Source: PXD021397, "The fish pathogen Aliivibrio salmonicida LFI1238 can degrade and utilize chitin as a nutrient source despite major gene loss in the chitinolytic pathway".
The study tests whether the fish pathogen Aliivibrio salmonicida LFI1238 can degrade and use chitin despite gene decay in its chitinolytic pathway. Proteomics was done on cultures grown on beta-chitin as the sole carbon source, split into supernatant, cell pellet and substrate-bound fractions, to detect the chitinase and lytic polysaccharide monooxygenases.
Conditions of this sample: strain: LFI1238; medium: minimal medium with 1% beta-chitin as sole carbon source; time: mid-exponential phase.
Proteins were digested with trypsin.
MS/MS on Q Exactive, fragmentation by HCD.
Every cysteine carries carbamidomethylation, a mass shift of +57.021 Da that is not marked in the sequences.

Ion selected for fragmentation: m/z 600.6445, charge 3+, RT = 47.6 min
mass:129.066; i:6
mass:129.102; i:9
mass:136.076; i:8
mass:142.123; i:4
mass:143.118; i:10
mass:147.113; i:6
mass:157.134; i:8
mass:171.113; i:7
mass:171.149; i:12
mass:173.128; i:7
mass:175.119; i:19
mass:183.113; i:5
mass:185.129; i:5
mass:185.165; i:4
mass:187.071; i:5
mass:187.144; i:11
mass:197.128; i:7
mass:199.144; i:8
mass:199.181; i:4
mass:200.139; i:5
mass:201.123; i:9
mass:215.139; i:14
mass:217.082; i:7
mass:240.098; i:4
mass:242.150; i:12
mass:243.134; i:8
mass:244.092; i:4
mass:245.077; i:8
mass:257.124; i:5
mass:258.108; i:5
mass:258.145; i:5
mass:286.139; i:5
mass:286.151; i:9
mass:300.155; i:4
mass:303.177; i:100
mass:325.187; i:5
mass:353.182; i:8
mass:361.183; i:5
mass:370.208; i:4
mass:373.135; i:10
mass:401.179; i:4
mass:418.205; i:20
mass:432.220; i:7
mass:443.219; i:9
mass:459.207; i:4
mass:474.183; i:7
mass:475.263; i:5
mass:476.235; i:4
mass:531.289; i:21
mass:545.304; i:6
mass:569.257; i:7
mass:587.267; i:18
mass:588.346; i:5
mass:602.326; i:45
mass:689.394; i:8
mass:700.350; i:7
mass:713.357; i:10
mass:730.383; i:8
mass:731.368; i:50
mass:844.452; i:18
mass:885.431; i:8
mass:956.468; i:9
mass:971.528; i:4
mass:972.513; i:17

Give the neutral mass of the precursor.
Neutral mass: 1798.912 Da; formula: (m/z − 1.00728) × 3.

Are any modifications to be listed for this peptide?
The answer is yes: deamidation on Q11.

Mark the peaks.
* 175.119 = y1
* 303.177 = y2
* 418.205 = y3
* 531.289 = y4
* 602.326 = y5
* 731.368 = y6
* 844.452 = y7
* 972.513 = y9
* 215.139 = b2
* 459.207 = b4
* 587.267 = b5
* 700.350 = b6
* 885.431 = b8
* 956.468 = b9
* 286.151 = y2-NH3
* 401.179 = y3-NH3
* 713.357 = y6-H2O
* 197.128 = b2-H2O
* 569.257 = b5-H2O
* 187.144 = a2
* 129.066 = int(GA)
* 157.134 = int(AL-CO)
* 185.129 = int(AL)
* 217.082 = int(TD)
* 240.098 = int(EQ-H2O)
* 242.150 = int(QI)
* 243.134 = int(LQ(+0.98))
* 244.092 = int(DQ)
* 245.077 = int(DE)
* 257.124 = int(QGA)
* 258.108 = int(EQ)
* 300.155 = int(ALD)
* 370.208 = int(QIQ)
* 373.135 = int(DEQ)
* 474.183 = int(TDEQ)

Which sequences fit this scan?
LTDEQIQGALQ(+0.98)ALDQR
ID confidence: secure, 99%